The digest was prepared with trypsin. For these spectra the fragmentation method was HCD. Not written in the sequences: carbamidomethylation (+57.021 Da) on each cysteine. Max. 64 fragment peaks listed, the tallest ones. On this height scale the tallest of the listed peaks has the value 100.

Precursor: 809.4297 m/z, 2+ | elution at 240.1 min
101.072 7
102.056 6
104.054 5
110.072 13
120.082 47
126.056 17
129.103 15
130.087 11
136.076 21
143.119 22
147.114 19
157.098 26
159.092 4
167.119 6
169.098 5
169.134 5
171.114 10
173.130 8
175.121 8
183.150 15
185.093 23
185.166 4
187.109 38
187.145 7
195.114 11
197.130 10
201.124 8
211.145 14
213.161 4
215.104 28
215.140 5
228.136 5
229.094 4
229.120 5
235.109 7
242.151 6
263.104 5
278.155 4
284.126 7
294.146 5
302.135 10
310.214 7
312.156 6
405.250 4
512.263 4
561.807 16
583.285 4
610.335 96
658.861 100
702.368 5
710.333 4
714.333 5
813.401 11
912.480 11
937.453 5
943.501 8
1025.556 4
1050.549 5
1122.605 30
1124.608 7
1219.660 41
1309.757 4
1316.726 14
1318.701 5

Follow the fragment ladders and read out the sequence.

Neutral precursor mass: 1616.845 Da, from m/z 809.4297 at charge 2+.

Reading the y ions from the C-terminus, with water plus a proton (19.018) as the start:
y1 147.114: +128.096 = K
y2 278.155: +131.041 = M
y4 512.263: +234.108 = a gap consistent with A + Y, or F + S, or H + P
y5 583.285: +71.022 = A
y6 714.333: +131.048 = M
y7 813.401: +99.068 = V
y8 912.480: +99.079 = V
y9 1025.556: +113.076 = L/I
y10 1122.605: +97.049 = P
y11 1219.660: +97.055 = P
y12 1316.726: +97.066 = P
What remains between the final y ion and the whole peptide (MH+)? 301.13 = a gap consistent with D + W

With a proton (1.007) as the starting point, the b ladder from the N-terminus reads:
b2 215.104: +214.097 = a gap consistent with D + V
b3 302.135: +87.031 = S

These singly charged ions give only part of the sequence: <214.097>SPPPLVVMA<234.108>MK. I and L are not distinguished.

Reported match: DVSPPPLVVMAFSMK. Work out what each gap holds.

The gap of 214.097 is DV, calculated 214.095.
The gap of 234.108 is FS, calculated 234.100.
The whole peptide comes to 1616.831 Da, against 1616.845 measured.

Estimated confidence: very strong
Assignments: 658.861 [y12^2+] | 610.335 [y11^2+] | 120.082 [imm. F] | 1219.660 [y11] | 187.109 [a2] | 1122.605 [y10] | 215.104 [b2] | 157.098 [internal SP-CO] | 185.093 [internal SP] | 147.114 [y1] | 561.807 [y10^2+] | 129.103 [y1-H2O] | 183.150 [internal PL-CO] | 211.145 [internal PL] | 1316.726 [y12] | 195.114 [internal PP] | 130.087 [y1-NH3] | 912.480 [y8] | 813.401 [y7] | 302.135 [b3] | 235.109 [internal FS] | 310.214 [internal PLV] | 284.126 [b3-H2O] | 167.119 [internal PP-CO] | 702.368 [y13^2+] | 104.054 [imm. M] | 714.333 [y6] | 405.250 [internal PPPL] | 185.166 [internal LV-CO] | 278.155 [y2] | 1025.556 [y9] | 512.263 [y4] | 583.285 [y5] | 213.161 [internal LV]